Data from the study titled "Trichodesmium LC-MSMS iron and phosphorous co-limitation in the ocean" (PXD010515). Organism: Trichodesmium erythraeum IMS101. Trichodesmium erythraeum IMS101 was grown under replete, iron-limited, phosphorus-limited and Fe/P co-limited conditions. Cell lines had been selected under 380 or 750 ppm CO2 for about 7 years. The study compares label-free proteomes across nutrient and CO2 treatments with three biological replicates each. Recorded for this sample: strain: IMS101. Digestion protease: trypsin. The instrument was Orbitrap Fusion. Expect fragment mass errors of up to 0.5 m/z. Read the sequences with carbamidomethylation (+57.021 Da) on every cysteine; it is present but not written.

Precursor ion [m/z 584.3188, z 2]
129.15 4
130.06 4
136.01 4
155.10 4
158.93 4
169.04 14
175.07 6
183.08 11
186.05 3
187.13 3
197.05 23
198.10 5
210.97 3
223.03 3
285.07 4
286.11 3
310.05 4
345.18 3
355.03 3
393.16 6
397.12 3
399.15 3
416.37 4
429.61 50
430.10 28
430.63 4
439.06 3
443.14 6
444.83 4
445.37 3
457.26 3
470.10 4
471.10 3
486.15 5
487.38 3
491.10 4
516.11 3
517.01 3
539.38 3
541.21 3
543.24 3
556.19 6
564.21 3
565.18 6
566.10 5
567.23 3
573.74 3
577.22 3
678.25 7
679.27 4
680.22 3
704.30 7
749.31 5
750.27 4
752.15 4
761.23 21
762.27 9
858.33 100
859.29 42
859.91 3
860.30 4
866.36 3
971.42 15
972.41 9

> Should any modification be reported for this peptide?
No modifications to list.

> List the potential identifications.
VPLPGGCAIGAR
Chance of being right: 99%
Could also be: none

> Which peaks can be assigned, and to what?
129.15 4 unknown
130.06 4 unknown
136.01 4 unknown
155.10 4 unknown
158.93 4 unknown
169.04 14 a2
175.07 6 y1
183.08 11 unknown
186.05 3 unknown
187.13 3 unknown
197.05 23 b2
198.10 5 unknown
210.97 3 unknown
223.03 3 unknown
285.07 4 y3-H2O
286.11 3 unknown
310.05 4 b3
345.18 3 unknown
355.03 3 unknown
393.16 6 unknown
397.12 3 unknown
399.15 3 y4-NH3
416.37 4 unknown
429.61 50 y9++
430.10 28 unknown
430.63 4 unknown
439.06 3 unknown
443.14 6 unknown
444.83 4 unknown
445.37 3 unknown
457.26 3 unknown
470.10 4 unknown
471.10 3 unknown
486.15 5 unknown
487.38 3 unknown
491.10 4 unknown
516.11 3 unknown
517.01 3 unknown
539.38 3 unknown
541.21 3 unknown
543.24 3 unknown
556.19 6 unknown
564.21 3 unknown
565.18 6 unknown
566.10 5 unknown
567.23 3 unknown
573.74 3 unknown
577.22 3 unknown
678.25 7 unknown
679.27 4 unknown
680.22 3 unknown
704.30 7 y7
749.31 5 unknown
750.27 4 unknown
752.15 4 unknown
761.23 21 y8
762.27 9 y8 M+1
858.33 100 y9
859.29 42 y9 M+1
859.91 3 unknown
860.30 4 unknown
866.36 3 unknown
971.42 15 y10
972.41 9 y10 M+1

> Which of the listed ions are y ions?
y1, y7, y8, y9 and y10.

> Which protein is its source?
UDP-N-acetylglucosamine 1-carboxyvinyltransferase (murA, Q10ZM1), residues 140 to 151.

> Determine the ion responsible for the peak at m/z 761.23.
The ion y8 gives the peak at m/z 761.23; it corresponds to the last 8 residues (GGCAIGAR), charge 1+.

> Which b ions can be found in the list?
b2 and b3.